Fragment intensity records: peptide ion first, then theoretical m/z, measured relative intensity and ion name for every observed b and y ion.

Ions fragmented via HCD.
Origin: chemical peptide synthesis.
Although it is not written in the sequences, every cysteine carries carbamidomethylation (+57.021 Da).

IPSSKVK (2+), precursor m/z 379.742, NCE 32
147.113 : 543 (y1)
211.144 : 61 (b2)
246.181 : 256 (y2)
323.200 : 999 (y6(2+))
374.276 : 48 (y3)
461.308 : 135 (y4)
548.340 : 652 (y5)
645.393 : 700 (y6)

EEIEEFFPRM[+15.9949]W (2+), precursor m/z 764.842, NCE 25
205.097 : 18 (y1)
259.092 : 436 (b2)
352.133 : 30 (y2)
372.177 : 205 (b3)
376.681 : 6 (y5(2+))
450.215 : 4 (y6(2+))
501.219 : 92 (b4)
508.234 : 73 (y3)
514.737 : 7 (y7(2+))
579.258 : 19 (y8(2+))
589.280 : 5 (b9(2+))
605.286 : 999 (y4)
630.262 : 100 (b5)
635.800 : 79 (y9(2+))
662.798 : 17 (b10(2+))
700.321 : 3 (y10(2+))
752.355 : 480 (y5)
777.330 : 106 (b6)
899.423 : 376 (y6)
924.399 : 73 (b7)
1021.451 : 5 (b8)
1028.466 : 268 (y7)
1157.508 : 277 (y8)
1177.552 : 20 (b9)
1270.593 : 87 (y9)
1324.588 : 11 (b10)

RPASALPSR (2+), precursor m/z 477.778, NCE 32
175.119 : 536 (y1)
254.161 : 22 (b2)
262.151 : 14 (y2)
298.679 : 16 (b6(2+))
325.198 : 15 (b3)
347.206 : 10 (b7(2+))
359.204 : 121 (y3)
390.722 : 33 (b8(2+))
399.727 : 220 (y8(2+))
412.230 : 18 (b4)
472.288 : 54 (y4)
483.267 : 143 (b5)
543.325 : 50 (y5)
596.352 : 690 (b6)
630.357 : 148 (y6)
693.404 : 14 (b7)
701.394 : 150 (y7)
780.436 : 273 (b8)
798.447 : 999 (y8)

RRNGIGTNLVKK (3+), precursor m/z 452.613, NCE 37
147.113 : 231 (y1)
157.108 : 71 (b2(2+))
275.208 : 97 (y2)
378.217 : 63 (b7(2+))
435.239 : 999 (b8(2+))
484.274 : 78 (b4)
491.781 : 252 (b9(2+))
541.315 : 52 (b10(2+))
605.362 : 61 (b11(2+))
755.427 : 44 (b7)

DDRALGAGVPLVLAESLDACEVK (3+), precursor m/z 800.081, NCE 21
147.113 : 384 (y1)
246.181 : 144 (y2)
375.224 : 129 (y3)
378.685 : 10 (b8(2+))
428.220 : 104 (b9(2+))
458.199 : 12 (b4)
476.746 : 221 (b10(2+))
525.742 : 23 (y9(2+))
533.288 : 321 (b11(2+))
535.254 : 257 (y4)
561.261 : 61 (y10(2+))
571.283 : 64 (b5)
582.822 : 999 (b12(2+))
606.292 : 217 (y5)
617.803 : 141 (y11(2+))
628.305 : 19 (b6)
639.364 : 810 (b13(2+))
667.337 : 48 (y12(2+))
674.883 : 694 (b14(2+))
699.342 : 57 (b7)
721.319 : 771 (y6)
739.404 : 294 (b15(2+))
756.363 : 101 (b8)
772.405 : 450 (y14(2+))
782.920 : 200 (b16(2+))
821.940 : 16 (y15(2+))
834.403 : 451 (y7)
839.462 : 36 (b17(2+))
855.432 : 885 (b9)
896.976 : 60 (b18(2+))
921.435 : 536 (y8)
932.494 : 62 (b19(2+))
1006.540 : 18 (y20(2+))
1012.510 : 33 (b20(2+))
1050.477 : 502 (y9)
1065.569 : 170 (b11)
1077.031 : 72 (b21(2+))
1121.514 : 430 (y10)
1126.565 : 83 (b22(2+))
1164.637 : 273 (b12)
1234.598 : 217 (y11)
1277.721 : 74 (b13)
1333.667 : 38 (y12)
1348.758 : 29 (b14)
1543.804 : 37 (y14)

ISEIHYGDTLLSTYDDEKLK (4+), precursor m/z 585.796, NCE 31
147.113 : 677 (y1)
201.123 : 537 (b2)
260.197 : 214 (y2)
388.292 : 157 (y3)
455.729 : 286 (y7(2+))
506.253 : 286 (y8(2+))
508.738 : 242 (b9(2+))
517.334 : 138 (y4)
549.769 : 565 (y9(2+))
565.280 : 308 (b10(2+))
580.309 : 208 (b5)
606.311 : 260 (y10(2+))
632.361 : 270 (y5)
633.311 : 139 (y16(3+))
665.338 : 109 (b12(2+))
743.030 : 501 (y19(3+))
743.372 : 638 (b6)
747.388 : 899 (y6)
799.401 : 88 (y14(2+))
800.394 : 165 (b7)
880.933 : 105 (y15(2+))
910.452 : 941 (y7)
912.420 : 101 (b16(2+))
949.463 : 153 (y16(2+))
1011.499 : 408 (y8)
1016.468 : 910 (b9)
1098.531 : 999 (y9)
1129.552 : 337 (b10)
1211.615 : 199 (y10)

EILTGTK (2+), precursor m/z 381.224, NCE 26
147.113 : 306 (y1)
243.134 : 119 (b2)
248.160 : 110 (y2)
260.160 : 154 (y5(2+))
305.182 : 999 (y3)
406.230 : 874 (y4)
519.314 : 855 (y5)

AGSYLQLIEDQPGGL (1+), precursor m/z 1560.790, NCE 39
129.066 : 155 (b2)
132.102 : 106 (y1)
189.123 : 86 (y2)
216.098 : 371 (b3)
246.145 : 154 (y3)
343.198 : 999 (y4)
379.161 : 475 (b4)
471.256 : 46 (y5)
492.245 : 701 (b5)
620.304 : 369 (b6)
733.388 : 268 (b7)

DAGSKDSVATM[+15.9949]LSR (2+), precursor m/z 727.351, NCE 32
175.119 : 156 (y1)
187.071 : 273 (b2)
244.093 : 292 (b3)
262.151 : 130 (y2)
331.125 : 259 (b4)
375.235 : 104 (y3)
459.220 : 168 (b5)
522.270 : 97 (y4)
562.292 : 373 (y10(2+))
574.247 : 353 (b6)
605.808 : 211 (y11(2+))
623.318 : 286 (y5)
634.319 : 396 (y12(2+))
661.279 : 120 (b7)
669.838 : 678 (y13(2+))
694.355 : 731 (y6)
760.347 : 115 (b8)
793.424 : 278 (y7)
831.384 : 65 (b9)
880.456 : 622 (y8)
995.483 : 999 (y9)
1079.467 : 17 (b11)
1123.578 : 206 (y10)
1192.551 : 18 (b12)
1210.610 : 39 (y11)
1267.631 : 37 (y12)